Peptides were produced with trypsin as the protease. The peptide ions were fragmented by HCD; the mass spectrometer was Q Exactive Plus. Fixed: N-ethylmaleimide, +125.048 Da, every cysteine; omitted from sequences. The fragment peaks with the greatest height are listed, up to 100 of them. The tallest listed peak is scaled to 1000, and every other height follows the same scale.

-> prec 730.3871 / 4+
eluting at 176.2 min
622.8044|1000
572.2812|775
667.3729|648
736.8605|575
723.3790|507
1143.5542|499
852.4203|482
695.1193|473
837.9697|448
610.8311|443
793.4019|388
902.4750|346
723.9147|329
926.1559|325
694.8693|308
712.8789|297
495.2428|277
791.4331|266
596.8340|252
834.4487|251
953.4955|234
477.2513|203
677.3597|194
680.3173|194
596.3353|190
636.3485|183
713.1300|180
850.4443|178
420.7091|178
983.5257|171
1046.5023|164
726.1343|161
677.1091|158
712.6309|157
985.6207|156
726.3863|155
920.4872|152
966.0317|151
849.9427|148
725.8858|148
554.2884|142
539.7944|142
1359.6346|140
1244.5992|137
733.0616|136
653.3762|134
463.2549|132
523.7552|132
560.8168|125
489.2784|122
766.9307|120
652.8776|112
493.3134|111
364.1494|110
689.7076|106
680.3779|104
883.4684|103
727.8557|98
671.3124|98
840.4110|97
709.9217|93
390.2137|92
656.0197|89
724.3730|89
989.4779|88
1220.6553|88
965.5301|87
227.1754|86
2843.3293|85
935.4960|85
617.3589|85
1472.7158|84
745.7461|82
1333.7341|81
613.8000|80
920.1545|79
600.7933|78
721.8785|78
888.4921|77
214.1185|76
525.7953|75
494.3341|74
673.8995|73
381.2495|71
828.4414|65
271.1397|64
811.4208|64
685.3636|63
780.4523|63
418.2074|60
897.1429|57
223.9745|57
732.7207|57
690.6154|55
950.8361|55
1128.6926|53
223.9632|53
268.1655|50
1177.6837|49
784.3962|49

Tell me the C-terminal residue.
R, that is, arginine.

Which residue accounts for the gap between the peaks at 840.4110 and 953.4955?
The residue mass of leucine or isoleucine (L/I) is 113.0841, which matches the gap of 113.0845.

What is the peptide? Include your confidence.
1. AAAGFEHRLPGLLIIDTPGHESFSNLR (very high)

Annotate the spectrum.
y4 at 489.2784; y5 +F at 636.3485; y6 +S at 723.3790; y7 +E at 852.4203; y8 +H at 989.4779; y8++ at 495.2428; y9 +G at 1046.5023; y9++ at 523.7552; y10 +P at 1143.5542; y10++ at 572.2812; y11 +T at 1244.5992; y11++ at 622.8044; y12 +D at 1359.6346; y12++ at 680.3173; y13 +I at 1472.7158; y13++ at 736.8605; y14++ +I at 793.4019; y15++ +L at 849.9427; y18++ +PGL at 983.5257; y18+++ at 656.0197; y20+++ +RL at 745.7461; y21+++ +H at 791.4331; y22+++ +E at 834.4487; y23+++ +F at 883.4684; y24+++ +G at 902.4750; y24++++ at 677.1091; y25+++ +A at 926.1559; y25++++ at 694.8693; y26++++ +A at 712.6309; b3 +AAA at 214.1185; b4 +G at 271.1397; b5 +F at 418.2074; b8 +EHR at 840.4110; b8++ at 420.7091; b9 +L at 953.4955; b9++ at 477.2513; b11++ +PG at 554.2884; b12 +L at 1220.6553; b12++ at 610.8311; b13 +L at 1333.7341; b13++ at 667.3729; b14++ +I at 723.9147; b15++ +I at 780.4523; b16++ +D at 837.9697; b17++ +T at 888.4921; b19++ +PG at 965.5301; b20+++ +H at 689.7076; b21+++ +E at 732.7207; y11-H2O++ at 613.8000; y12-H2O++ at 671.3124; y13-H2O++ at 727.8557; y14-H2O++ at 784.3962; a5 at 390.2137; precursor-H2O++++ at 725.8858; precursor-NH3++++ at 726.1343; internal LL at 227.1754; internal LPG at 268.1655; internal ESF at 364.1494; internal LPGL at 381.2495; internal PGLLI at 494.3341; y24++++ M+1 at 677.3597; y25++++ M+1 at 695.1193; y26++++ M+1 at 712.8789; y26++++ M+2 at 713.1300; precursor-NH3++++ M+1 at 726.3863; b21+++ M+1 at 733.0616; y15++ M+1 at 850.4443; b19++ M+1 at 966.0317